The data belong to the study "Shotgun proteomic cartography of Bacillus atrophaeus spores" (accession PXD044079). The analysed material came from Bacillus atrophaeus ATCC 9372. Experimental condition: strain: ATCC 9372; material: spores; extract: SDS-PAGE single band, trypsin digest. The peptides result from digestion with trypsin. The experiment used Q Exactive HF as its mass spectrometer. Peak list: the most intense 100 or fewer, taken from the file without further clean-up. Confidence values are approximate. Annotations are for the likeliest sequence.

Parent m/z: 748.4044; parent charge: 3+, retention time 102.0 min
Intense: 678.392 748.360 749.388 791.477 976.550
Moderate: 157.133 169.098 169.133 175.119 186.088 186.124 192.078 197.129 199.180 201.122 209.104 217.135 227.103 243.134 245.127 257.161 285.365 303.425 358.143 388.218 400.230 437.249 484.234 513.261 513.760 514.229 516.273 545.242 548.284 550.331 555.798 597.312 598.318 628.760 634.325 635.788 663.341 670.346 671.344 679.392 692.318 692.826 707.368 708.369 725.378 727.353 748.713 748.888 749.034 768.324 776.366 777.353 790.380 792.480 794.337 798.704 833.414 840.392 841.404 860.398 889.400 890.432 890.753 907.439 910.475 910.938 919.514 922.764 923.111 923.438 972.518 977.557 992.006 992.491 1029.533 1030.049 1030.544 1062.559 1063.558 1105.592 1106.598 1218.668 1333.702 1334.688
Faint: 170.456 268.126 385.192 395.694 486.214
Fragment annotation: 175.12 y1; 437.25 y3; 550.33 y4; 678.39 y5; 791.48 y6; 919.51 y7; 976.55 y8; 1105.59 y9; 1218.67 y10; 1333.70 y11; 1029.53 y18²⁺; 186.12 b2; 257.16 b3; 910.48 b9; 513.26 b10²⁺; 634.33 b12²⁺; 169.10 b2-NH3; 486.21 internal QDLE; 513.76 b10²⁺+i; 679.39 y5+i; 792.48 y6+i; 977.56 y8+i; 1106.60 y9+i
Peptide: GKAGFAHLQDLEGQIQIYVR
Reliability: 99%
Not ruled out: none found
Elemental formula: C101H159N29O29
Monoisotopic mass: 2242.1859 Da
Precursor error: +2.5 ppm
Matched intensity: 38%
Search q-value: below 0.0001
From protein: Lysine--tRNA ligase (lysS, A0ABN3ZEX4)
Location: 78-97
Stretches of unproven order: G1-K2, G4-Q9, Y18-V19